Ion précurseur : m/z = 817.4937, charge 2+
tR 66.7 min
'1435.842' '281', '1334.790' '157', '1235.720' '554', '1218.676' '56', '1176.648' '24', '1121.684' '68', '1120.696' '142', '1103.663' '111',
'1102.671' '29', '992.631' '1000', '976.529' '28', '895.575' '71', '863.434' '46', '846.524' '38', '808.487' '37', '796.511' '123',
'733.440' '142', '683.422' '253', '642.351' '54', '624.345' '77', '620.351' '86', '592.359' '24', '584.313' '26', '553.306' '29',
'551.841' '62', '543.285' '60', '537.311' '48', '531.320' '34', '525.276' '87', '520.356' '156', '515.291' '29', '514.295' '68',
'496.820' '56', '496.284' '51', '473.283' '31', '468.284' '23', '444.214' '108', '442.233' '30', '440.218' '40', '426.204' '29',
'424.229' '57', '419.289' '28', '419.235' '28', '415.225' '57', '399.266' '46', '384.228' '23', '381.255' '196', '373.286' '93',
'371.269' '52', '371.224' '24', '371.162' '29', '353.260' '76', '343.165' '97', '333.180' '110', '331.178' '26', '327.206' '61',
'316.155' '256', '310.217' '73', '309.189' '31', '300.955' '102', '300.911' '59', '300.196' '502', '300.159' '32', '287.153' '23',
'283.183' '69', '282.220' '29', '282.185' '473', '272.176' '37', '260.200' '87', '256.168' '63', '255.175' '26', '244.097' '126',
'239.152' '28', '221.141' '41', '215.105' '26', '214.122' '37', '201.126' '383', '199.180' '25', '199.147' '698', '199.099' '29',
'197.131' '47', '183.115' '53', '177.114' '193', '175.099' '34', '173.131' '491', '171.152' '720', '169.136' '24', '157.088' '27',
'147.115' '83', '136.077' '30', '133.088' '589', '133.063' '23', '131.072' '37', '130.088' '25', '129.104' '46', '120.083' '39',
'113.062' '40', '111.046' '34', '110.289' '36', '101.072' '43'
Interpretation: VVTVDQPVIYFLLK
Assignment confidence: 99%
Chemical formula: C80H128N16O20
Calculated mass: 1632.9491 Da
Mass error: +14.5 ppm
Share of listed intensity explained: 75%
Bond coverage: 12 of 13
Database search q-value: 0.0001
Protein match: Uncharacterized protein (CKN69_09365, A0A7Z8CXN1)
Taxon: Carnobacterium divergens
Peak labels: immonium Q = 101.072 | immonium F = 120.083 | y1-18 = 129.104 | y1-17 = 130.088 | immonium Y = 136.077 | y1 = 147.115 | internal PV-28 = 169.136 | a2 = 171.152 | internal VT-28 = 173.131 | internal VT-18 = 183.115 | internal PV = 197.131 | b2 = 199.147 | internal VT = 201.126 | internal VD = 215.105 | internal DQ = 244.097 | y2 = 260.200 | b3-18 = 282.185 | b3 = 300.196 | internal PVI = 310.217 | internal TVD = 316.155 | internal VDQ = 343.165 | a4 = 371.269 | y3 = 373.286 | b4-18 = 381.255 | b4 = 399.266 | internal VTVD = 415.225 | internal IYF = 424.229 | internal VDQP = 440.218 | internal TVDQ = 444.214 | internal PVIY = 473.283 | b5-18 = 496.284 | y8^2 = 496.820 | b5 = 514.295 | y4 = 520.356 | internal IYFL = 537.311 | internal PVIYF = 620.351 | b6-18 = 624.345 | b6 = 642.351 | y5 = 683.422 | internal PVIYFL = 733.440 | y6 = 796.511 | parent-18^2 = 808.487 | y7 = 895.575 | y8 = 992.631 | y9-17 = 1103.663 | y9 = 1120.696 | y10 = 1235.720 | y11 = 1334.790 | y12 = 1435.842

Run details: Recorded for this sample: material: bacterial cells; medium: meat simulation medium; time: exponential growth phase. The digesting enzyme was trypsin. The fragmentation method was HCD, and the measurements were made on Q Exactive HF-X.